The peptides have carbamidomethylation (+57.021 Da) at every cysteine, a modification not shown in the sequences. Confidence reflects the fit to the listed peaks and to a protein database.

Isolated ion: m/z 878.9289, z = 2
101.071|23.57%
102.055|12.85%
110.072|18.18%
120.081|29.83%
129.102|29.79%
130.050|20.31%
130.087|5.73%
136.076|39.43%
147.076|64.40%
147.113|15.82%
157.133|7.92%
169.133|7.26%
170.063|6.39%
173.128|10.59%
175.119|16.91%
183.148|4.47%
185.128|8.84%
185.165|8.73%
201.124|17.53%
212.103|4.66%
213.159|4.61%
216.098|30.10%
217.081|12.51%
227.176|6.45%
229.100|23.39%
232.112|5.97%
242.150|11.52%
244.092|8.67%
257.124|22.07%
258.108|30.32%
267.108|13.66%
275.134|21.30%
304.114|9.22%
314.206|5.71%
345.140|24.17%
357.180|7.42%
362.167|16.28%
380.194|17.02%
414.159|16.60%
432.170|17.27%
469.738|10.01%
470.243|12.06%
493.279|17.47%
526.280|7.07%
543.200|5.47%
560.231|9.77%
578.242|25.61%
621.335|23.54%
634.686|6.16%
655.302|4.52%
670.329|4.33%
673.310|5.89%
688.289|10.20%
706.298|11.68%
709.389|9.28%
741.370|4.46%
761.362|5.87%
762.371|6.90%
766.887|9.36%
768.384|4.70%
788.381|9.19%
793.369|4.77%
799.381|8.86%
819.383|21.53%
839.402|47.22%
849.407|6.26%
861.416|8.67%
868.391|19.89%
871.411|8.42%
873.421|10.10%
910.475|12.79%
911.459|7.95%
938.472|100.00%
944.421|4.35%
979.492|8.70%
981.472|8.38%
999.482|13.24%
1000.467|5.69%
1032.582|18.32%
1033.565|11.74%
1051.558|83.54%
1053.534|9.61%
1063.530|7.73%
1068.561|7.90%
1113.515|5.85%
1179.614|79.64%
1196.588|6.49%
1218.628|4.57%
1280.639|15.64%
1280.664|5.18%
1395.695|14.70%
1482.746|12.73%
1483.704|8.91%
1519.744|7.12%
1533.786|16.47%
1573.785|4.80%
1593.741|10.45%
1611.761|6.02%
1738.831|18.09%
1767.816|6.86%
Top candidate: HEILQW[+31.9898]VLQTDSQQ
Probability correct: 90%
Elemental formula: C76H117N21O27
Mass error: +0.3 ppm
Explained intensity: 58%
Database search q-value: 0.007
Protein match: Leucine-rich repeat-containing protein 59 (LRRC59, Q96AG4)
Species: Homo sapiens
Measured neutral mass: 1755.843 Da
Assignments:
mz,ion
101.07,immonium Q
102.06,immonium E
110.07,immonium H
130.05,y(1)-NH3
147.08,y(1)
185.17,internal-VL-CO
213.16,internal-VL
216.10,internal-SQ
217.08,internal-TD
227.18,internal-IL
242.15,internal-LQ
257.12,y(2)-H2O
258.11,y(2)-NH3
267.11,b(2)
275.13,y(2)
304.11,internal-TDS
345.14,y(3)-NH3
362.17,y(3)
380.19,b(3)
432.17,internal-QTDS
469.74,b(7)^2+
493.28,b(4)
526.28,b(8)^2+
560.23,y(5)-H2O
578.24,y(5)
621.34,b(5)
688.29,y(6)-H2O
706.30,y(6)
819.38,y(7)
839.40,b(6)
910.48,a(7)
938.47,b(7)
1051.56,b(8)
1179.61,b(9)
1280.66,b(10)
1395.70,b(11)
1593.74,b(13)-NH3

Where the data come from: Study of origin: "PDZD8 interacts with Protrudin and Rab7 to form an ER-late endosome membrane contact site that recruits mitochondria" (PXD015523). In terms of species, the sample is from Homo sapiens. The sample: strain: HCT116; material: cells; treatment: DSP crosslinking; extract: immunoprecipitation, on-bead tryptic digest. The protein sample was treated with trypsin for digestion. Instrument for these spectra: Q Exactive Plus. Fragments with a clear isotope pattern were recalculated as singly charged ions.